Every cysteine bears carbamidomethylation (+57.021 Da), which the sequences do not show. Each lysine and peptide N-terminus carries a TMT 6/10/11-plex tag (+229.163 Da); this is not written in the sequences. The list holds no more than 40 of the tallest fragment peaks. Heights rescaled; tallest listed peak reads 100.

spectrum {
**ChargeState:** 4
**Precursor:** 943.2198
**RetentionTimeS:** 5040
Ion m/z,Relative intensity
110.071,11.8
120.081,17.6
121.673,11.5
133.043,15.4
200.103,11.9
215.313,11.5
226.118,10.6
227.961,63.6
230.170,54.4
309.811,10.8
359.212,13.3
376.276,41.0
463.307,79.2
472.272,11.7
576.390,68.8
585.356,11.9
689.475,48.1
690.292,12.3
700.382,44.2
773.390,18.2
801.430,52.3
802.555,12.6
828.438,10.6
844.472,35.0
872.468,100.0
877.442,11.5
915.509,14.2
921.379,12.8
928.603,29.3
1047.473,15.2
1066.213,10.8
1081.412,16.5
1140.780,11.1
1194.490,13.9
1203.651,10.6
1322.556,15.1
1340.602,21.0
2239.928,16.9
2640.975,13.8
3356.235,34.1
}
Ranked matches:
1. EAESCDCLQGFQLTHSLGGGTGSGMGTLLISK	0.90
Modified residues: only the fixed ones | Calculated mass: 3768.8527 Da | Precursor mass error: -0.7 ppm | Protein: Tubulin beta-1 chain (betaTub56D, Q24560) | Position in protein: 123-154 | Species: Drosophila melanogaster | Measured neutral mass: 3768.850 Da | Stretches of unproven order: A2-D6, G10-T27
Labelled peaks: 376.276: y1 | 463.307: y2 | 576.390: y3 | 689.475: y4 | 802.555: y5 | 359.212: b1 | 921.379: b6 | 1081.412: b7 | 1194.490: b8 | 1322.556: b9 | 110.071: imm. H | 120.081: imm. F | 133.043: imm. C(cam) | 230.170: intact tag

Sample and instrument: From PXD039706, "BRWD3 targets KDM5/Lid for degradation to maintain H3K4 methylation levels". The sample derives from Drosophila melanogaster. Conditions of this sample: material: embryos; time: 18-24 h after egg laying; extract: anti-HA immunoprecipitation; mixed conditions: BRWD3-HA IP and Oregon-R control IP, 3 replicates each. Protease used: trypsin. The peptide ions were fragmented by HCD; the mass spectrometer was Orbitrap Fusion.